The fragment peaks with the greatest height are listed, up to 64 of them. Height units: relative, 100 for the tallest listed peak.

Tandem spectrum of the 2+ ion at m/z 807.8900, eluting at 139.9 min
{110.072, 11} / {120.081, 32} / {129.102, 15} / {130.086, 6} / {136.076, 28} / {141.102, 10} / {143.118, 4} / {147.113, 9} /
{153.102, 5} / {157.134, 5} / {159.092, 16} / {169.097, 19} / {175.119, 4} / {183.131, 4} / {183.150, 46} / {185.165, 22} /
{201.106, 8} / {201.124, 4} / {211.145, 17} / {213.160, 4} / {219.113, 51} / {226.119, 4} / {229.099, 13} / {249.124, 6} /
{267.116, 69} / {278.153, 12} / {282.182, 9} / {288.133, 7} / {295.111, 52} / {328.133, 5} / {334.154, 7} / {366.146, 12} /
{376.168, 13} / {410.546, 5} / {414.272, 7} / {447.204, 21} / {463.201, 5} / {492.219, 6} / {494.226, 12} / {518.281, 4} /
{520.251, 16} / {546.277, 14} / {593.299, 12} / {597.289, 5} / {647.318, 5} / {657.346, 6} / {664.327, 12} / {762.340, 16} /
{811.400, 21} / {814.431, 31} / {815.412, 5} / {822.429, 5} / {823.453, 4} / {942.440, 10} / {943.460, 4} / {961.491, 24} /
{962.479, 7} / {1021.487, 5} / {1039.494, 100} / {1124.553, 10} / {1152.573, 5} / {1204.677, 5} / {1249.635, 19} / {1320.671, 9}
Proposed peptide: YMAPLPMFAVTDMK
Confidence in the match: 99%
PTMs: none
Calculated mass: 1613.7656 Da
Error: -0.1 ppm
Explained intensity: 74%
Precursor neutral mass: 1613.765 Da
Termini: one end was not made by the enzyme
Peak labels: 1039.49: y9, 267.12: a2, 295.11: b2, 219.11: internal-FA, 183.15: internal-PL-CO, 120.08: Imm-F, 136.08: Imm-Y, 811.40: y7, 447.20: internal-PMFA, 169.10: internal-AP, 1249.64: y11, 211.15: internal-PL, 520.25: y9²⁺, 129.10: y1-H2O, 546.28: internal-PMFAV, 376.17: internal-PMF, 229.10: internal-PM, 366.15: b3, 664.33: y6, 278.15: y2, 494.23: y4, 593.30: y5, 141.10: internal-AP-CO, 942.44: y8, 282.18: internal-APL, 147.11: y1, 1320.67: y12, 201.11: internal-PM-CO, 657.35: internal-PLPMFA, 130.09: y1-NH3, 1152.57: y10, 647.32: internal-PMFAVT, 1021.49: y9-H2O, 463.20: b4, 201.12: internal-VT

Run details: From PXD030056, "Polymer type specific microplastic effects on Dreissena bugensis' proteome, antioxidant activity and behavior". Sample species: Dreissena rostriformis bugensis. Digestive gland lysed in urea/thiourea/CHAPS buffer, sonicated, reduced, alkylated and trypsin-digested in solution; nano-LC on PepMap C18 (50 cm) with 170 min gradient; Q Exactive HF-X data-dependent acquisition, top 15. Conditions of this sample: material: digestive gland. The peptides result from digestion with trypsin. Note that the instrument was Q Exactive HF-X.